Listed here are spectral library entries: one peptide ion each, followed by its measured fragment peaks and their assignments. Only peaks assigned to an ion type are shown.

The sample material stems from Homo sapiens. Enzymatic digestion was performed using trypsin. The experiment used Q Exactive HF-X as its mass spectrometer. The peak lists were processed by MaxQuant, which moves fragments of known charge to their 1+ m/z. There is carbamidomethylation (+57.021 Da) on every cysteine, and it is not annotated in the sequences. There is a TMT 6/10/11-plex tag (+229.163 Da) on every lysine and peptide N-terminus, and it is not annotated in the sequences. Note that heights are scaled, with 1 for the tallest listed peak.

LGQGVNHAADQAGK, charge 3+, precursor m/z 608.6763
110.071, 1.00 "immonium H"
181.108, 0.03 "internal HA-CO"
209.103, 0.07 "internal HA"
224.114, 0.09 "internal NH-CO"
230.170, 0.25 "whole tag"
244.093, 0.02 "internal DQ"
252.109, 0.06 "internal NH"
315.130, 0.02 "internal ADQ"
315.259, 0.03 "a1"
323.146, 0.02 "internal NHA"
343.254, 0.06 "b1"
376.276, 0.09 "y1"
395.167, 0.04 "internal HAAD"
400.276, 0.04 "b2"
433.298, 0.33 "y2"
459.262, 0.02 "b7-H2O²⁺"
500.341, 0.03 "a3"
504.335, 0.31 "y3"
528.335, 0.11 "b3"
557.362, 0.02 "a4"
585.357, 0.30 "b4"
614.384, 0.03 "y4-H2O"
615.367, 0.16 "y4-NH3"
632.394, 0.25 "y4"
656.431, 0.17 "a5"
684.426, 0.29 "b5"
747.421, 0.20 "y5"
770.474, 0.08 "a6"
780.458, 0.02 "b6-H2O"
798.469, 0.90 "b6"
818.458, 0.34 "y6"
889.495, 0.17 "y7"
907.532, 0.38 "a7"
918.500, 0.21 "b7-NH3"
935.527, 0.51 "b7"
978.569, 0.06 "a8"
989.537, 0.06 "b8-NH3"
1006.566, 0.20 "b8"
1026.554, 0.05 "y8"
1060.577, 0.02 "b9-NH3"
1077.601, 0.06 "b9"
1175.602, 0.06 "b10-NH3"
1192.629, 0.16 "b10"
1320.689, 0.03 "b11"
1824.015, 0.03 "precursor"
Assignment confidence: 0.99

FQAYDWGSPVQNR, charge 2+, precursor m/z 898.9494
101.071, 0.05 "immonium Q"
112.087, 0.05 "immonium R-NH3"
158.092, 0.08 "y1-NH3"
159.092, 0.10 "immonium W"
169.133, 0.10 "internal PV-CO"
175.119, 0.27 "y1"
197.128, 0.07 "internal PV"
230.170, 0.78 "whole tag"
243.109, 0.03 "internal QN"
272.135, 0.10 "y2-NH3"
289.162, 0.08 "y2"
325.187, 0.13 "internal PVQ"
349.243, 0.27 "a1"
377.238, 0.45 "b1"
400.194, 0.09 "y3-NH3"
417.220, 0.07 "y3"
477.302, 0.12 "a2"
505.297, 0.43 "b2"
548.339, 0.10 "a3"
576.334, 0.25 "b3"
596.315, 0.13 "y5-NH3"
613.341, 0.19 "y5"
700.373, 0.06 "y6"
711.403, 0.06 "a4"
739.397, 0.12 "b4"
757.395, 0.16 "y7"
854.424, 0.65 "b5"
890.436, 0.08 "precursor-NH3²⁺"
926.448, 0.08 "y8-NH3"
943.474, 1.00 "y8"
1058.501, 0.12 "y9"
1221.563, 0.14 "y10"
1292.600, 0.17 "y11"
1402.651, 0.04 "y12-H2O"
1403.632, 0.07 "y12-NH3"
1420.659, 0.13 "y12"
Assignment confidence: 0.99

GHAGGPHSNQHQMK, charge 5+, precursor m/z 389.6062
101.071, 0.09 "immonium Q"
110.072, 1.00 "immonium H"
115.051, 0.01 "internal GG"
207.125, 0.02 "internal PH-CO"
212.629, 0.15 "b2²⁺"
230.171, 0.19 "whole tag"
235.120, 0.03 "internal PH"
248.148, 0.06 "b3²⁺"
259.197, 0.03 "a1"
276.659, 0.07 "b4²⁺"
287.192, 0.08 "b1"
376.277, 0.32 "y1"
386.721, 0.03 "y4²⁺"
394.185, 0.02 "internal QHQ"
396.256, 0.05 "a2"
424.252, 0.15 "b2"
456.737, 0.02 "b8-H2O²⁺"
507.317, 0.27 "y2"
513.758, 0.06 "b9-H2O²⁺"
522.763, 0.07 "b9²⁺"
542.773, 0.03 "y7-NH3²⁺"
552.309, 0.04 "b4"
578.285, 0.01 "b10-NH3²⁺"
581.339, 0.01 "a5"
609.332, 0.46 "b5"
618.349, 0.07 "y3-NH3"
635.375, 0.09 "y3"
815.449, 0.16 "a7"
843.446, 0.10 "b7"
1172.579, 0.07 "b10"
Assignment confidence: 0.99